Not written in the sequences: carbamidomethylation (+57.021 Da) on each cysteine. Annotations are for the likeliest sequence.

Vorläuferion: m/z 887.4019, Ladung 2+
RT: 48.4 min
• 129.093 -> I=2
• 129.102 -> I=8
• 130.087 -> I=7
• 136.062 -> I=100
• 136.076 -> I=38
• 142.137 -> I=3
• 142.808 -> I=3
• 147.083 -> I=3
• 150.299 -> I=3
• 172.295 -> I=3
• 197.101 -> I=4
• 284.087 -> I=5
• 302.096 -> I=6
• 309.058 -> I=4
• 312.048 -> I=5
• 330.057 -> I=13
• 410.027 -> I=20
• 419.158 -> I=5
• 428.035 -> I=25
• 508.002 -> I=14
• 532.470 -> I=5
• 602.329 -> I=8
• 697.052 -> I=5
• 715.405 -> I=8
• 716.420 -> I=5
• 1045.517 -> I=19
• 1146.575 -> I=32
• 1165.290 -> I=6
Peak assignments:
136.076: imm(Y)
284.087: b3-H2O
302.096: b3
602.329: y5
715.405: y6
1045.517: y9
1146.575: y10
Likeliest peptide: EGDYYTSQDLAELNR
Match confidence: probable
Formula: C75H112N20O30
Monoisotopic mass: 1772.7853 Da
Mass error: +2.2 ppm
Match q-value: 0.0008
Neutral mass: 1772.789 Da

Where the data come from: For digestion, trypsin was used.